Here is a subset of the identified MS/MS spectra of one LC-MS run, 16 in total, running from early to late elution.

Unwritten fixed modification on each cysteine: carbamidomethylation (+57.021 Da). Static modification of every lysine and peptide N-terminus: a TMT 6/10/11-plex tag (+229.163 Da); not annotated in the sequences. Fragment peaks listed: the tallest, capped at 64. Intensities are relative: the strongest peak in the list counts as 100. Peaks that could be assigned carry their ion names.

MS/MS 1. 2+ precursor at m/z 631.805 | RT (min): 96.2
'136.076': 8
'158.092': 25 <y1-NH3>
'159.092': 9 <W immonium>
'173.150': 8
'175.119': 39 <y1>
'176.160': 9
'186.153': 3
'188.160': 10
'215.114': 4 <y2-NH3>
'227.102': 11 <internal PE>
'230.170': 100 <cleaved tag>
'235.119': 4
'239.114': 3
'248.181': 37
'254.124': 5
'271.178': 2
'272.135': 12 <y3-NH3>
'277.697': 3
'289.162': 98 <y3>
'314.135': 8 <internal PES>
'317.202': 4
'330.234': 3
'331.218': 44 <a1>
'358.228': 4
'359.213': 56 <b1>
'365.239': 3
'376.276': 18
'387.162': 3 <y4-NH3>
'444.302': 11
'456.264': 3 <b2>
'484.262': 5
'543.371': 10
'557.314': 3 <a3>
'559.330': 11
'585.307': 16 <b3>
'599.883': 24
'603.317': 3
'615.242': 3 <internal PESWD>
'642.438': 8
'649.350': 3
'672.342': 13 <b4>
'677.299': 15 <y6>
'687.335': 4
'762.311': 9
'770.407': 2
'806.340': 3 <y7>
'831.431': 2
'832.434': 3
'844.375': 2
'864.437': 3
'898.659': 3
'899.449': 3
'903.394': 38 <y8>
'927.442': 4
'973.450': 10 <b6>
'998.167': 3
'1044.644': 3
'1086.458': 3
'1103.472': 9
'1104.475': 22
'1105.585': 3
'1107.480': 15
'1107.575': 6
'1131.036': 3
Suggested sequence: EPESWDGGR with an M+1 precursor
P(correct): 99%

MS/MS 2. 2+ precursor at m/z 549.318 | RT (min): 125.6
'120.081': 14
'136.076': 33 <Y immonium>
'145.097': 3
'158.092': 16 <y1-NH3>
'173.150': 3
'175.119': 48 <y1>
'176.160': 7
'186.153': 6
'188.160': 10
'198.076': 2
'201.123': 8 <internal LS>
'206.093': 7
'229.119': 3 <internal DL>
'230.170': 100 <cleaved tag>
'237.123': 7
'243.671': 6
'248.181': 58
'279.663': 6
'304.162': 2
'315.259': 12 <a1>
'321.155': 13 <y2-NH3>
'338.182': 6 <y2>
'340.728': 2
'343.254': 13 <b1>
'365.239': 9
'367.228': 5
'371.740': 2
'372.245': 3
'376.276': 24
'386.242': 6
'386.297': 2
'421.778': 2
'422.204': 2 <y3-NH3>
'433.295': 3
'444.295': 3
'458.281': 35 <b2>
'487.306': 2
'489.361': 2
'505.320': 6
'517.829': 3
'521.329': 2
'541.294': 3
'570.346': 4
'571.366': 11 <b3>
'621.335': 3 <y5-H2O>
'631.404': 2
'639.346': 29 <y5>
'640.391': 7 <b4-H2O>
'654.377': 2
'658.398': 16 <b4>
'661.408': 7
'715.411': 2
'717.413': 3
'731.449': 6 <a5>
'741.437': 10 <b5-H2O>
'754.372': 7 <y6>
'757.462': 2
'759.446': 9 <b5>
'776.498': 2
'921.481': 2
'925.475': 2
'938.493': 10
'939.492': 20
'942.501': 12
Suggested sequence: IDLSTYR with an M+1 precursor
P(correct): 99%

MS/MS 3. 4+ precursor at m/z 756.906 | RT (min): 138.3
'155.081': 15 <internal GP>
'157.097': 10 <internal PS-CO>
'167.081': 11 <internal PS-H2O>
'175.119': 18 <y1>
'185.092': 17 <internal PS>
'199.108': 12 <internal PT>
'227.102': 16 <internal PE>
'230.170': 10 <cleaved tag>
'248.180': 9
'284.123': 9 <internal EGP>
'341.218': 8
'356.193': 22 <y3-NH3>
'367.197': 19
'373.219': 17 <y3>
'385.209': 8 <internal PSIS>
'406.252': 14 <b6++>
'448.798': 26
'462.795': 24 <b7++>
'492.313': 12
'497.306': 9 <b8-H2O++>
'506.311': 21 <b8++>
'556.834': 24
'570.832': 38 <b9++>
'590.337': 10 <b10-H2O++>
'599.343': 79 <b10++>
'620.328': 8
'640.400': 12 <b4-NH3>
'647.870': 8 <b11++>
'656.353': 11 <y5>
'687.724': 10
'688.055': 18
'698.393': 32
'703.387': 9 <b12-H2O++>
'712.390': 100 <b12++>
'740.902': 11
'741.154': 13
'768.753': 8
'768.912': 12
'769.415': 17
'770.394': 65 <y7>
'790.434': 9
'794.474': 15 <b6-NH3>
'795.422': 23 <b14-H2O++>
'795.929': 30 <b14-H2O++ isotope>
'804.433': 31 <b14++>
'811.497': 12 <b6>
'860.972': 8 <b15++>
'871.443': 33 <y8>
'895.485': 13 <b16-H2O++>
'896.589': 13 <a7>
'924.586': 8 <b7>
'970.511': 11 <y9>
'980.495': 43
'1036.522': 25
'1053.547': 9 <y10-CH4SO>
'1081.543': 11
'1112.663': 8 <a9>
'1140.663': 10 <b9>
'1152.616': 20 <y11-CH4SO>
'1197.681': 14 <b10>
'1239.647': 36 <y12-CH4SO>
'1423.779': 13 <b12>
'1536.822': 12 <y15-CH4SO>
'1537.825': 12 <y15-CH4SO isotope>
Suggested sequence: RLTGPGLSEGPEPSISVM[+15.9949]VTGGPWPTR with an M+1 precursor
P(correct): 90%

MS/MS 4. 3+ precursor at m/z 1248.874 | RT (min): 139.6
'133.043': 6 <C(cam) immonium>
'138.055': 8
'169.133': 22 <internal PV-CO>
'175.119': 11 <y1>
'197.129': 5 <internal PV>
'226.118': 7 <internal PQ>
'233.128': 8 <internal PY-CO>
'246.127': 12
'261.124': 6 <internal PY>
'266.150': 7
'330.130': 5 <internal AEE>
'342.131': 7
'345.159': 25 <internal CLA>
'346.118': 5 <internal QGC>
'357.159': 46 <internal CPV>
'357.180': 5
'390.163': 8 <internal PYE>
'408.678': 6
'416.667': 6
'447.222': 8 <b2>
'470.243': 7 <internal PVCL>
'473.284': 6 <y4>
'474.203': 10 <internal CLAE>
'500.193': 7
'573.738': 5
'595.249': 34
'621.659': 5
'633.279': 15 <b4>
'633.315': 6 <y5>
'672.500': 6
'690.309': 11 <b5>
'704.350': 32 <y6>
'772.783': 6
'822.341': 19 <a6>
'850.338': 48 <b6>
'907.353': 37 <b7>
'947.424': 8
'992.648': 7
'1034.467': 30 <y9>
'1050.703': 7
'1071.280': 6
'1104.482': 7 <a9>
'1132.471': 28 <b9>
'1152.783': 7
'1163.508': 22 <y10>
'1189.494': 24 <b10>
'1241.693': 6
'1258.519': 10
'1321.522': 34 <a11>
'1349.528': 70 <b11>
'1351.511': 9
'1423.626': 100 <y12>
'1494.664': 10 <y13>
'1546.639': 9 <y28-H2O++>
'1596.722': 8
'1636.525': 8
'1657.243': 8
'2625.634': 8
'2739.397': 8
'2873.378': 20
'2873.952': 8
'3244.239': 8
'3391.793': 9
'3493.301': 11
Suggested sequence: GCGEGCGPQGCPVCLAEETAPYESNEACGQLR with an M+2 precursor
P(correct): 99%

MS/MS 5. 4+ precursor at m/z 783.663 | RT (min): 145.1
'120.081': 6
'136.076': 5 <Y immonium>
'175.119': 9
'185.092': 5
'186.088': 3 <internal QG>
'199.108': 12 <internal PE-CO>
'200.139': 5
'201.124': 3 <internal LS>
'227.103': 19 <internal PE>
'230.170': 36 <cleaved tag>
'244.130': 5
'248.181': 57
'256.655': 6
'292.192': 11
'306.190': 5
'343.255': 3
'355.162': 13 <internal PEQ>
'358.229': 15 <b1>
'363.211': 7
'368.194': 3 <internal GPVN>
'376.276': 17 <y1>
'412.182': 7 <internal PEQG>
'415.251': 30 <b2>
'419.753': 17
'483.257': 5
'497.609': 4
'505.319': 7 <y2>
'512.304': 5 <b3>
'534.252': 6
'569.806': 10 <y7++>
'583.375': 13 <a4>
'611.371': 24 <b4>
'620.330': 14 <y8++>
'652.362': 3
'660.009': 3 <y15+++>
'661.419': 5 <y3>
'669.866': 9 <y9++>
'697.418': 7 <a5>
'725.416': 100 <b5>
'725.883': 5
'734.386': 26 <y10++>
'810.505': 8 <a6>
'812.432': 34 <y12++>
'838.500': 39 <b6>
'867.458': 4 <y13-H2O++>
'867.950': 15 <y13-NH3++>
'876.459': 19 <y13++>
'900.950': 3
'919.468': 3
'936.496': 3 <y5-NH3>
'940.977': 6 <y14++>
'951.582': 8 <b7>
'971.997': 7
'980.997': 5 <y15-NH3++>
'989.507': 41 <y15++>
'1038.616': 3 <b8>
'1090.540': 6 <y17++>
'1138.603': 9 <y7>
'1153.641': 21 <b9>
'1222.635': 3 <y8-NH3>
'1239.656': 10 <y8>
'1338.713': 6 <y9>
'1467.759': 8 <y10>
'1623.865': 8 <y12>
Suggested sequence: QGPVNLLSDPEQGVEVTGQYEREK with an M+1 precursor
P(correct): 99%

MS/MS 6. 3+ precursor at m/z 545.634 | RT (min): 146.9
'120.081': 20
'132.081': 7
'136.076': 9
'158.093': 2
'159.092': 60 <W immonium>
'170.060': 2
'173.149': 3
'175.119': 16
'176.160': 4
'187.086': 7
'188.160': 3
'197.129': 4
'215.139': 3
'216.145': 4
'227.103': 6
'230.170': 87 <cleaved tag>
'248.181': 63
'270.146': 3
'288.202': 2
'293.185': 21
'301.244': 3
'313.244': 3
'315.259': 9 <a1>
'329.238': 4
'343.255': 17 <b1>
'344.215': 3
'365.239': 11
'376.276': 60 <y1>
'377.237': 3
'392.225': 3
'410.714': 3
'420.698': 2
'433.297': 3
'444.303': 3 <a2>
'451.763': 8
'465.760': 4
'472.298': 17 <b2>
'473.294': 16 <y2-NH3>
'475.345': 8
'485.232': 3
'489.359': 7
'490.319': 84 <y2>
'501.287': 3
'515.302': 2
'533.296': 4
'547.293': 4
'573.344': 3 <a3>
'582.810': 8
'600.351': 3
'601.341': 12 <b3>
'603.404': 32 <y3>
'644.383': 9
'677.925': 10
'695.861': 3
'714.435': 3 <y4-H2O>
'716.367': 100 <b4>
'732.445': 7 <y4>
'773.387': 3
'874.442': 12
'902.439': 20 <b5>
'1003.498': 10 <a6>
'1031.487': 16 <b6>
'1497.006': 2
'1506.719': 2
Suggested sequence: LEEDWEINK with an M+1 precursor
P(correct): 99%

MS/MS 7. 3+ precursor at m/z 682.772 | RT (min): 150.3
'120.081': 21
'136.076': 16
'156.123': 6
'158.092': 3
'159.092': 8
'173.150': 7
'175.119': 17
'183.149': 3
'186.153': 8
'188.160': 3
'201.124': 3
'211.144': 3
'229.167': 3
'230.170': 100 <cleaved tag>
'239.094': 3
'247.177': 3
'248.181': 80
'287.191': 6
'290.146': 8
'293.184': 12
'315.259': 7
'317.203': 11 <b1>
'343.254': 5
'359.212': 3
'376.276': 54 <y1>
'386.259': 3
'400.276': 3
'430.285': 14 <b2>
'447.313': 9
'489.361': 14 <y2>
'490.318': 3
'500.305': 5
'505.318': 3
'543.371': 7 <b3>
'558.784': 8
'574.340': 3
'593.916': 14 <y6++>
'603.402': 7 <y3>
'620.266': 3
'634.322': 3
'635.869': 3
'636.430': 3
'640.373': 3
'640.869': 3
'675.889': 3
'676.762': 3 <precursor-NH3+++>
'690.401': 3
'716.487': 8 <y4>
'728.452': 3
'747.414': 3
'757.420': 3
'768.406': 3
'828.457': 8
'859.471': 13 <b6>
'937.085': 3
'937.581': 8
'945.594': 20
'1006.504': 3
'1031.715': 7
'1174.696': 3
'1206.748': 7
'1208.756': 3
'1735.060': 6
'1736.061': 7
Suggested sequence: SLLSNDLKLNLK with an M+1 precursor
P(correct): 99%

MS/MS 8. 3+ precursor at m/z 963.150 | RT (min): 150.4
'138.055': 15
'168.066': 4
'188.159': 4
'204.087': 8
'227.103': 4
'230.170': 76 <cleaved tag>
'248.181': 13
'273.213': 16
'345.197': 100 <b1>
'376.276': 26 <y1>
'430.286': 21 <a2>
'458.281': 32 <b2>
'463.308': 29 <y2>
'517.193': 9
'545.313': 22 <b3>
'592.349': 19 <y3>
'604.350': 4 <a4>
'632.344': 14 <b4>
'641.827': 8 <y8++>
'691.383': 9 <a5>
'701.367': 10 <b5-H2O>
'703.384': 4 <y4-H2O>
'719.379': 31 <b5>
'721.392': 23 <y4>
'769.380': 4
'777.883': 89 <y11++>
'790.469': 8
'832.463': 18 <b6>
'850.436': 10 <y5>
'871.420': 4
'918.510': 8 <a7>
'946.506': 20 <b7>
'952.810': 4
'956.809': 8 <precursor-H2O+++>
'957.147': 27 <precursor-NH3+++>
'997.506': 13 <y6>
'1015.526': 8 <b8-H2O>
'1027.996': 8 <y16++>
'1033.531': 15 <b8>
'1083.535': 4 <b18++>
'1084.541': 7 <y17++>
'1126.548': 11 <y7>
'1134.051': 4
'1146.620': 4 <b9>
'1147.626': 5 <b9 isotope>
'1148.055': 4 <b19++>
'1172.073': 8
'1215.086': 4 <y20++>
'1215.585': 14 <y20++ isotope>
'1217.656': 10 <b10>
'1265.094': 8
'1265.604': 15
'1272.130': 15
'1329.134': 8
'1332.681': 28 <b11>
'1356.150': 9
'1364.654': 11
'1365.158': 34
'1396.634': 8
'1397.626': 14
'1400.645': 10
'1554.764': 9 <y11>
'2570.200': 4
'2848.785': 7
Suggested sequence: DISSSLNSLADSNAREFEEESK with an M+1 precursor
P(correct): 99%

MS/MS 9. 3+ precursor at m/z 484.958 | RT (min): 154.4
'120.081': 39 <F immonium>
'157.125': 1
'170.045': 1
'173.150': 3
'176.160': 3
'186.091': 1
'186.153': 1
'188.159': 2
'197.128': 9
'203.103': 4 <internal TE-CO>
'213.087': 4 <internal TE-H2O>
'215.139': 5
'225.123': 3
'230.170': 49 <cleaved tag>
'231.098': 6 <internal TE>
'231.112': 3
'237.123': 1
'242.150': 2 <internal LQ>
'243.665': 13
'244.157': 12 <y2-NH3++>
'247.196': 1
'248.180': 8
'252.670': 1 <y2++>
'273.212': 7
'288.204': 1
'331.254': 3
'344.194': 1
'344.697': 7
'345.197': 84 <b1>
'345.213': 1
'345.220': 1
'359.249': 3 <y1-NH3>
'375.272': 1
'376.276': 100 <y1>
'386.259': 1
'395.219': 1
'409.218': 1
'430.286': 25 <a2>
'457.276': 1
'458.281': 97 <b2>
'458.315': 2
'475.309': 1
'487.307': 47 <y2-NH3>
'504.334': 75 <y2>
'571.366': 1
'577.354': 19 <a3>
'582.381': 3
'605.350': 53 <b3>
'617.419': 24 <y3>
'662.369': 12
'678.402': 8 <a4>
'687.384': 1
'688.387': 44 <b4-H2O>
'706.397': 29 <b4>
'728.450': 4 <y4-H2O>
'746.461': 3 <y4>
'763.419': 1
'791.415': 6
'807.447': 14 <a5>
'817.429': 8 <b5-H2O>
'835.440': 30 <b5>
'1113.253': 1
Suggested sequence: DLFTELQK with an M+1 precursor
P(correct): 99%

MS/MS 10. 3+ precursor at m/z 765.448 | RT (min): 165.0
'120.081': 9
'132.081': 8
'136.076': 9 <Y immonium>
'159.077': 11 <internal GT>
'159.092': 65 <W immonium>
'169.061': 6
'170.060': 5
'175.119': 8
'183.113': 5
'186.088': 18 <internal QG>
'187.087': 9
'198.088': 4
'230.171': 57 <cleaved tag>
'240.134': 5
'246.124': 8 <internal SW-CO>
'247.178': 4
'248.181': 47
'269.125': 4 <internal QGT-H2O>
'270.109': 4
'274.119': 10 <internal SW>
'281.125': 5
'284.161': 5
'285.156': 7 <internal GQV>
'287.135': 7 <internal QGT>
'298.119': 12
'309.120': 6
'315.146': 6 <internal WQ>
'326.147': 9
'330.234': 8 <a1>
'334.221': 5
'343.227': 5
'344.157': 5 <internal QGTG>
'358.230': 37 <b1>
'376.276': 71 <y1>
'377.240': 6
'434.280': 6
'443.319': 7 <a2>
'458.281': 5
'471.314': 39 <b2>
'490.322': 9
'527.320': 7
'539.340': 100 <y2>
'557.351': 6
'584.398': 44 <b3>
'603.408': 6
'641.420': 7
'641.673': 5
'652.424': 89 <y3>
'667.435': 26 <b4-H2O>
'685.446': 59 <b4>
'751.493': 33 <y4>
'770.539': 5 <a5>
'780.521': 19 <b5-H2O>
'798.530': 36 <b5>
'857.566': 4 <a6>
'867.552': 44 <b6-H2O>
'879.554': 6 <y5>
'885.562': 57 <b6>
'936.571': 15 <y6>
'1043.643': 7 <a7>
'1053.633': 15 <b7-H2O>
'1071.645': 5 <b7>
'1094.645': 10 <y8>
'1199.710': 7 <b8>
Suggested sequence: QILTLSWQGTGQVIYK with an M+1 precursor
P(correct): 99%

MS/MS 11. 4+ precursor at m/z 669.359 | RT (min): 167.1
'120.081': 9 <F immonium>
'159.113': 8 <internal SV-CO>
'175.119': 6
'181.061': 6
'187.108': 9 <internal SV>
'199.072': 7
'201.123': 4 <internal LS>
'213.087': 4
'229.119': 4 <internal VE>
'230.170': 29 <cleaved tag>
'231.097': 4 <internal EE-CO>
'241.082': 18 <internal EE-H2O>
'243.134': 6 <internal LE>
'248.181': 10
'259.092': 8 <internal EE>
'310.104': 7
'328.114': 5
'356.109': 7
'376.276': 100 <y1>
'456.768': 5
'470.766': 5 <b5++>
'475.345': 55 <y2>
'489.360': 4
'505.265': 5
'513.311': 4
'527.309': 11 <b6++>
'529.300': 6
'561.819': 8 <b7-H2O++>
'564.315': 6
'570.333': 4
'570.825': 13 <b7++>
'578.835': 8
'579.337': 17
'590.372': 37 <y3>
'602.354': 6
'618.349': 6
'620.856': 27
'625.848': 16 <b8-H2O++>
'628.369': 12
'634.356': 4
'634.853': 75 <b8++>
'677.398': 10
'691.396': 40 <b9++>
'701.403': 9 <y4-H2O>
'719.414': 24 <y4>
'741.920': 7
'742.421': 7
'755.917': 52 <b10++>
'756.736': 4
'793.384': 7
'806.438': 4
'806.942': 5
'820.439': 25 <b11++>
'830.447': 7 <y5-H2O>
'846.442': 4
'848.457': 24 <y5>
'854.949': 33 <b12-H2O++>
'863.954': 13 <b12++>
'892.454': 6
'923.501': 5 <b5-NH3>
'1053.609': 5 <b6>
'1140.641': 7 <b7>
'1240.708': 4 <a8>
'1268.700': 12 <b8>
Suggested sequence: FRPFYLSQLEESVEEDVK with an M+1 precursor
P(correct): 99%

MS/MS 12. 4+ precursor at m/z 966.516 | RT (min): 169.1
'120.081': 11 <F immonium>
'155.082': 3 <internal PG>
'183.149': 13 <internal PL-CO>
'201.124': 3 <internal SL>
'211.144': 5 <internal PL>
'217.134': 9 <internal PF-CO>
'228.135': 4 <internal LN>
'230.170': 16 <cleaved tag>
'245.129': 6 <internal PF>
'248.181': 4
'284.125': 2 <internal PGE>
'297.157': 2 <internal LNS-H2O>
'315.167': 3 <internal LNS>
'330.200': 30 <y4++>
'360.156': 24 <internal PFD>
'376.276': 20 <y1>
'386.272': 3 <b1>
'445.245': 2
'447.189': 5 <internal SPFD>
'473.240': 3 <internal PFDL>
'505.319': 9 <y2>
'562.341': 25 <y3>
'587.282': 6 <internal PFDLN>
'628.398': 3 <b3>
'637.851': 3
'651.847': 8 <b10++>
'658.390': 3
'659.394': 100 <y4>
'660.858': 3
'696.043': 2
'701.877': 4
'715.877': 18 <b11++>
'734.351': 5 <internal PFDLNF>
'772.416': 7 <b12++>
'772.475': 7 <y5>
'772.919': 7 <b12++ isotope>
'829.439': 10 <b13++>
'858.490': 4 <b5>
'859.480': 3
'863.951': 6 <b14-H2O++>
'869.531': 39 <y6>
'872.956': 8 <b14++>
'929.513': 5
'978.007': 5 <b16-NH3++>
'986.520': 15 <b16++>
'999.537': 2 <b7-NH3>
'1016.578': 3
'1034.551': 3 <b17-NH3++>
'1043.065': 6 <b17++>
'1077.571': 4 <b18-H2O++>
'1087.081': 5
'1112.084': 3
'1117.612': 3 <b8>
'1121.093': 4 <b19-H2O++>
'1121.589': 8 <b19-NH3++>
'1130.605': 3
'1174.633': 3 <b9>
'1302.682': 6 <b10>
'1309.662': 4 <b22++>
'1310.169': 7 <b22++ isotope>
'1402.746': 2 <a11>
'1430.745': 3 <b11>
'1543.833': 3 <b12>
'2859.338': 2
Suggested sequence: RLETEASTGQQLNSLNLSSPFDLNFPLPGEK with an M+2 precursor
P(correct): 90%
Alternatives: RLETEASTGQQLNSLNLSSPFDLN[+0.9840]FPLPGEK with an M+1 precursor (confidence 5%)

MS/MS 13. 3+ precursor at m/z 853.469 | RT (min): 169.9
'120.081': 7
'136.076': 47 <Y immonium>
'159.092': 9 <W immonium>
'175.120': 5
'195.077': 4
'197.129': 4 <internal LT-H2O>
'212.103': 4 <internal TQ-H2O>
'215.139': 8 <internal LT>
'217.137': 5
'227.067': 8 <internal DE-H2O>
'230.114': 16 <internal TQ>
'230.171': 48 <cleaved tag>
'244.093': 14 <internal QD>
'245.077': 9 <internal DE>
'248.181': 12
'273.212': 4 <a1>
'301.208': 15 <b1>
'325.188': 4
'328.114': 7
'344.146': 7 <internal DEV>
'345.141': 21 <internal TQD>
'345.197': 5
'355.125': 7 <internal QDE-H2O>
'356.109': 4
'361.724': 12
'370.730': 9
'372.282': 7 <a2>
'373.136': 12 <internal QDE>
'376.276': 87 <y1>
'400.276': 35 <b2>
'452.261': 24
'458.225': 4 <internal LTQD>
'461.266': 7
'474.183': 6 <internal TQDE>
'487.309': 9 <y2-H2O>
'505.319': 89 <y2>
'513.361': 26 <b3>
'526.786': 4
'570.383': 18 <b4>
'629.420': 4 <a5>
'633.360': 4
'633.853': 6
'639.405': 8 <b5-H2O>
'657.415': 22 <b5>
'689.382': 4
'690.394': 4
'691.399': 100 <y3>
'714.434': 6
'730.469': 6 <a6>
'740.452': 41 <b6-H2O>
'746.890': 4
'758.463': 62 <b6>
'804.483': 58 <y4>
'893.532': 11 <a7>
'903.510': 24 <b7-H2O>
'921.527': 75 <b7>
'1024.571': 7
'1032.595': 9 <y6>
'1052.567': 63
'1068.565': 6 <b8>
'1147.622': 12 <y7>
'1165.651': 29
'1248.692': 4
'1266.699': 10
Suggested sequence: AVIGSTYM[+15.9949]LTQDEVLWEK with an M+1 precursor
P(correct): 85%
Alternatives: something else (confidence 15%)

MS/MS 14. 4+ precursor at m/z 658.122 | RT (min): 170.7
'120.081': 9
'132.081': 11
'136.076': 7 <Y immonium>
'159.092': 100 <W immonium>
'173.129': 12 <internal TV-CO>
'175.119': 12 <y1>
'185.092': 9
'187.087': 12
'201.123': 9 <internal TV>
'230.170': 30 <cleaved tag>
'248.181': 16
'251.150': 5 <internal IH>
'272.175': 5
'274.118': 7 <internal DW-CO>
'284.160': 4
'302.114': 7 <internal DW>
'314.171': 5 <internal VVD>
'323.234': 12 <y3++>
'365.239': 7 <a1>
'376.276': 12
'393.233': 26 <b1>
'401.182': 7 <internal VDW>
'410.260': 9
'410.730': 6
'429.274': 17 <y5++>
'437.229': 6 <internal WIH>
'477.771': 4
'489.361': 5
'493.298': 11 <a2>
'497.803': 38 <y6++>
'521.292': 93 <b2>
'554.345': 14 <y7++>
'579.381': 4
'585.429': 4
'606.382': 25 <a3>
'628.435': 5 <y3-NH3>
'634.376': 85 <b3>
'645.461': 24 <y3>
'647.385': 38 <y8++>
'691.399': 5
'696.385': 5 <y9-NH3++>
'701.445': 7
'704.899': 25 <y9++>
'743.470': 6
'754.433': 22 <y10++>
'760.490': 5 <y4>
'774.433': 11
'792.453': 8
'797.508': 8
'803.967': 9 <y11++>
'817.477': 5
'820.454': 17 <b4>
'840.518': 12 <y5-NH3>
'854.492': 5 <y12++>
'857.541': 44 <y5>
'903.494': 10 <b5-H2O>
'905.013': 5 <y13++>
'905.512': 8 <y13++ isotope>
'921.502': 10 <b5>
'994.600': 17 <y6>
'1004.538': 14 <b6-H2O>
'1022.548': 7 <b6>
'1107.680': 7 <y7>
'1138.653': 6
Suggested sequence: YQIWTTVVDWIHPDLKR with an M+1 precursor
P(correct): 99%

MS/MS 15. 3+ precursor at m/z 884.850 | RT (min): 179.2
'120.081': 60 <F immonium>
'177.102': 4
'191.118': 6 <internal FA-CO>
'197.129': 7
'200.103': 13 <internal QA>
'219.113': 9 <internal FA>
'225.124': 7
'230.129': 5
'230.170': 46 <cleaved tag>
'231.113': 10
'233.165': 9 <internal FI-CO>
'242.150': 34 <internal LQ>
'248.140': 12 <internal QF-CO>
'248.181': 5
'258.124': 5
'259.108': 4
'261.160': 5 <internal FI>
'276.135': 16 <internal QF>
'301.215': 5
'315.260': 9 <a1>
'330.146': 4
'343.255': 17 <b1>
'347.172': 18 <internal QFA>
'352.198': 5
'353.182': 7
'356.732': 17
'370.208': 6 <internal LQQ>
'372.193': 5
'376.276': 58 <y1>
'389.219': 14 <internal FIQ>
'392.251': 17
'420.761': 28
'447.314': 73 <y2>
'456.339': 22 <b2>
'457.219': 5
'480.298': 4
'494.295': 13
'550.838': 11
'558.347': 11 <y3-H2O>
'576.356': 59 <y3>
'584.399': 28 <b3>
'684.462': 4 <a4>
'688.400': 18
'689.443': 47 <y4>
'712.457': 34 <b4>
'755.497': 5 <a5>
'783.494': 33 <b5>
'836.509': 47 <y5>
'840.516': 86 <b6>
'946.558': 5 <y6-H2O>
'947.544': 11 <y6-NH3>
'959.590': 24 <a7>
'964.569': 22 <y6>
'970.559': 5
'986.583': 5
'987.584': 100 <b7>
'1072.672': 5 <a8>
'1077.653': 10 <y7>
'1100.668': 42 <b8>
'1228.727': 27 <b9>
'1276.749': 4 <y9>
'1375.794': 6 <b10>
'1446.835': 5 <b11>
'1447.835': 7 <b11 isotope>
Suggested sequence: ILQQAGFIQFAQLQFLEAK with an M+1 precursor
P(correct): 99%

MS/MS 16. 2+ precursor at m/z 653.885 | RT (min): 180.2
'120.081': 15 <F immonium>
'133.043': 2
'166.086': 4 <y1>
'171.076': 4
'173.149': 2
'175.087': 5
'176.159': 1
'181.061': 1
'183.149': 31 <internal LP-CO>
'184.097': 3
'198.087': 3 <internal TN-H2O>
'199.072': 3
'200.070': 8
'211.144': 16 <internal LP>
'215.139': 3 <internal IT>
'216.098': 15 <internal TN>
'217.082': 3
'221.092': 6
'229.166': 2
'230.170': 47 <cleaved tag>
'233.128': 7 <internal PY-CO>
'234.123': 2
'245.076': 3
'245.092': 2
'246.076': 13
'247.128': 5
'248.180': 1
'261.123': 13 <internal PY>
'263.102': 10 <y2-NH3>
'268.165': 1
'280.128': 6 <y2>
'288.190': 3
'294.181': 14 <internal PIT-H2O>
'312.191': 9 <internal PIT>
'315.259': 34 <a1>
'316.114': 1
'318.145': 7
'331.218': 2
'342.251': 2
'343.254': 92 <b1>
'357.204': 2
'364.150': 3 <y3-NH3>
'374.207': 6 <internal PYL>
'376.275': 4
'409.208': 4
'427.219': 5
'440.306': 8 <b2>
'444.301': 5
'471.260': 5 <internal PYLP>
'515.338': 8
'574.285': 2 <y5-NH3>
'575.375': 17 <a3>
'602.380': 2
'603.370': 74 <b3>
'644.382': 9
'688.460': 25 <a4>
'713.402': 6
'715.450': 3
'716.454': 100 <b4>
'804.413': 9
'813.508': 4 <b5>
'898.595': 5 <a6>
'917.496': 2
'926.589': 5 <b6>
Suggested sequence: IPYLPITNF
P(correct): 99%

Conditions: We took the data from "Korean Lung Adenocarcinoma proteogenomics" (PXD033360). Organism: Homo sapiens. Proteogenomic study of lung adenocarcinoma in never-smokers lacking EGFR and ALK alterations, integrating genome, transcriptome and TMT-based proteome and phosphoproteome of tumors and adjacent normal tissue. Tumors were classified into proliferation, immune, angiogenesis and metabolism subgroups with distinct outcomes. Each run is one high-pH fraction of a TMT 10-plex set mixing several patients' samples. Recorded for this sample: material: lung tissue; clinical group: never-smoker lung adenocarcinoma without EGFR or ALK alteration; extract: tryptic peptides, high-pH reversed-phase fraction, global proteome; fraction: 3. Digestion: trypsin. Fragment spectra were generated by HCD and measured on Q Exactive.